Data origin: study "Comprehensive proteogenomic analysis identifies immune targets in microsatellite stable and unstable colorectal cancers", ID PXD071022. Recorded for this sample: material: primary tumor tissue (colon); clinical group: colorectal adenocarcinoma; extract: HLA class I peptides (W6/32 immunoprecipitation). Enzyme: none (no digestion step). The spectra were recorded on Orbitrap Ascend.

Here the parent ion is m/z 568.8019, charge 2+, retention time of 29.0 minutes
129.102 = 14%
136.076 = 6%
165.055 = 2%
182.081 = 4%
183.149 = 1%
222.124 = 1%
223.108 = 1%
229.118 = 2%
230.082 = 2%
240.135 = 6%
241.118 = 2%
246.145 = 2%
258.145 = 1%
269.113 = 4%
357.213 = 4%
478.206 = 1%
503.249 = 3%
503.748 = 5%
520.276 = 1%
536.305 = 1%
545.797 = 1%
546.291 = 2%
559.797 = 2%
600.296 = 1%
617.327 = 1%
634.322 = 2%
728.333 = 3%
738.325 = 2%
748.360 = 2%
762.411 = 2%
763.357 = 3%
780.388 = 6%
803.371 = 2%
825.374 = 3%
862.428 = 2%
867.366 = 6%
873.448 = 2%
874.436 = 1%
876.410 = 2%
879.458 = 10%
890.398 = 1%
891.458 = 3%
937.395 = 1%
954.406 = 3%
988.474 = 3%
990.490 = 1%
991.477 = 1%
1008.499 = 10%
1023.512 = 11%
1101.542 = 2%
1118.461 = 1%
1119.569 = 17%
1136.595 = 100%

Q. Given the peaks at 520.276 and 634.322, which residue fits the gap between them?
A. The observed gap, 114.046, agrees with the residue mass of asparagine (N), 114.043.

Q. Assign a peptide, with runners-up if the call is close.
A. KEVYNKENL
Reliability: secure

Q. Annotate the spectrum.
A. immonium Y at 136.076, y2-NH3 at 229.118, b2-H2O at 240.135, b2-NH3 at 241.118, y2 at 246.145, b2 at 258.145, b3 at 357.213, b8^2 at 503.249, b4 at 520.276, precursor-H2O^2 at 559.797, y5-NH3 at 600.296, y5 at 617.327, b5 at 634.322, b6 at 762.411, y6-NH3 at 763.357, y6 at 780.388, y7-NH3 at 862.428, b7-H2O at 873.448, b7-NH3 at 874.436, y7 at 879.458, b7 at 891.458, b8-NH3 at 988.474, y8-H2O at 990.490, y8-NH3 at 991.477, y8 at 1008.499, precursor at 1136.595

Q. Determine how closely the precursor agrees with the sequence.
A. The calculated m/z comes out at 568.8009, for an error of +1.7 ppm.

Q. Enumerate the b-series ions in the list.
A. b2, b3, b4, b5, b6, b7 and b8.